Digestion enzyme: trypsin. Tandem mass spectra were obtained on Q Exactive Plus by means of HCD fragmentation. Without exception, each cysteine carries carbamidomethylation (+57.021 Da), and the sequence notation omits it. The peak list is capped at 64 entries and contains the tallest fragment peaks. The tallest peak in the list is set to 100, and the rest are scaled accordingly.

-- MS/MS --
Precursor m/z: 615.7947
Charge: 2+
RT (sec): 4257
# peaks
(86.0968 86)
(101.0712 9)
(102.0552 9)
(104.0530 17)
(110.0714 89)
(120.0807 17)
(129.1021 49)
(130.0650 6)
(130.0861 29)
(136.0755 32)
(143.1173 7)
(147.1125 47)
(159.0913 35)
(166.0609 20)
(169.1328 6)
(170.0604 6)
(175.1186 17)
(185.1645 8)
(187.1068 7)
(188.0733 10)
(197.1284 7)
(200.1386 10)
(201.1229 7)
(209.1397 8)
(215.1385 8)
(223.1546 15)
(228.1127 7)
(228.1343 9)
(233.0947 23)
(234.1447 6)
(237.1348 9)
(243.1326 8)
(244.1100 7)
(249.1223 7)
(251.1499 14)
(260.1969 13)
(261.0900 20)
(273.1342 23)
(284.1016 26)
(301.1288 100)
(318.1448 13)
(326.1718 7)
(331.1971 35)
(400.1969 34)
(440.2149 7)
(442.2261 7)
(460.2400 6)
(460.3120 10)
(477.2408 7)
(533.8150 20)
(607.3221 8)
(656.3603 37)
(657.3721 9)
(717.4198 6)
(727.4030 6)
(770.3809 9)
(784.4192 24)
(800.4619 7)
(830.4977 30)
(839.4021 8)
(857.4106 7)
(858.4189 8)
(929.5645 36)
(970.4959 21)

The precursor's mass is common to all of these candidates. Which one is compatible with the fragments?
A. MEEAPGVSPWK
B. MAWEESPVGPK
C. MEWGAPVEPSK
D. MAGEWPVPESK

Answer: C, MEWGAPVEPSK.

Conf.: high
Ion assignments: 129.1021 (y1-H2O), 147.1125 (y1), 656.3603 (y6), 159.0913 (immonium W), 331.1971 (y3), 130.0861 (y1-NH3), 784.4192 (y8), 233.0947 (a2), 970.4959 (y9), 261.0900 (b2), 104.0530 (immonium M), 102.0552 (immonium E), 477.2408 (y9-NH3^2+), 326.1718 (int PVE), 442.2261 (y4-H2O), 234.1447 (y2), 727.4030 (y7), 460.2400 (y4)
Another precursor seems to contribute: YHVLQESLIK [z=2] - 260.1969 (y2), 301.1288 (b2), 400.1969 (b3), 460.3120 (y4), 770.3809 (b6), 830.4977 (y7), 857.4106 (b7), 929.5645 (y8)